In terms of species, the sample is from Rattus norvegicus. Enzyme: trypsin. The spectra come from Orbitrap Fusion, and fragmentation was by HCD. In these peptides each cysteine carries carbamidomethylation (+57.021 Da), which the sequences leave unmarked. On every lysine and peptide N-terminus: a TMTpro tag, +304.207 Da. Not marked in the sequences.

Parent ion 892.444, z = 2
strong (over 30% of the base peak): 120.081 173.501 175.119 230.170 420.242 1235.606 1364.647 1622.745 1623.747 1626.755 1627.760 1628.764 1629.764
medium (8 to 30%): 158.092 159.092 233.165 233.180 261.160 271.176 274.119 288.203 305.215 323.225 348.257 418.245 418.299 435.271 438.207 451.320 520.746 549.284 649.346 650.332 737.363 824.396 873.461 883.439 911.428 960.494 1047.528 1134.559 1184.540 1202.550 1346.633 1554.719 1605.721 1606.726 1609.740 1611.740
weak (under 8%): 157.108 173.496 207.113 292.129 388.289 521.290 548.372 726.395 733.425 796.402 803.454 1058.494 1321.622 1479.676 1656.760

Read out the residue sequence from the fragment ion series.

Converting the precursor at m/z 892.444 (2+) to neutral mass gives 1782.873 Da.

Reading the y ions from the C-terminus, with water plus a proton (19.018) as the start:
y1 175.119: +156.101 = R
y2 288.203: +113.084 = L/I
y3 435.271: +147.068 = F
y ion 726.395: +291.124 = a mass that would fit Q + Y
y ion 873.461: +147.066 = F
y ion 960.494: +87.033 = S
y ion 1047.528: +87.034 = S
y ion 1134.559: +87.031 = S
y ion 1235.606: +101.047 = T
y ion 1364.647: +129.041 = E
The gap from the last y ion to the whole peptide (MH+) is 419.23, which corresponds to D with the terminal +304.21

b fragments, read from the N-terminus, starting with one proton (1.007):
b1 420.242: +419.235 = D with the terminal +304.21
b2 549.284: +129.042 = E
b3 650.332: +101.048 = T
b4 737.363: +87.031 = S
b5 824.396: +87.033 = S
b6 911.428: +87.032 = S
b7 1058.494: +147.066 = F
b9 1202.550: +144.056 = a mass that would fit G + S

The complement of y 435.271 lies 147.07 from b 1202.550: F

Putting the steps together: DETSSSF(144.056 Da)FFLR. This is not a full sequence. Mass does not tell L from I, so L stands for either.

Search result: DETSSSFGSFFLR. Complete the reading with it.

The gap of 144.056 is GS, calculated 144.053.
The peptide's calculated mass is 1782.875 Da.

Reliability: 99%
Peaks accounted for:
y(1) 175.119
y(12) 1364.647
b(1) 420.242
F immonium 120.081
y(11) 1235.606
b(2) 549.284
b(3) 650.332
b(6) 911.428
y(2)-NH3 271.176
intact tag 305.215
y(10) 1134.559
y(3)-NH3 418.245
parent-H2O 2+ 883.439
y(8) 960.494
y(7) 873.461
b(4) 737.363
b(9)-H2O 1184.540
y(1)-NH3 158.092
y(3) 435.271
int(SFG-H2O) 274.119
y(12)-H2O 1346.633
y(2) 288.203
b(9) 1202.550
b(5) 824.396
y(9) 1047.528
int(FL) 261.160
int(FL-CO) 233.165
a(2) 521.290
y(1)-H2O 157.108
int(SFG) 292.129
y(6) 726.395
a(5) 796.402
b(7) 1058.494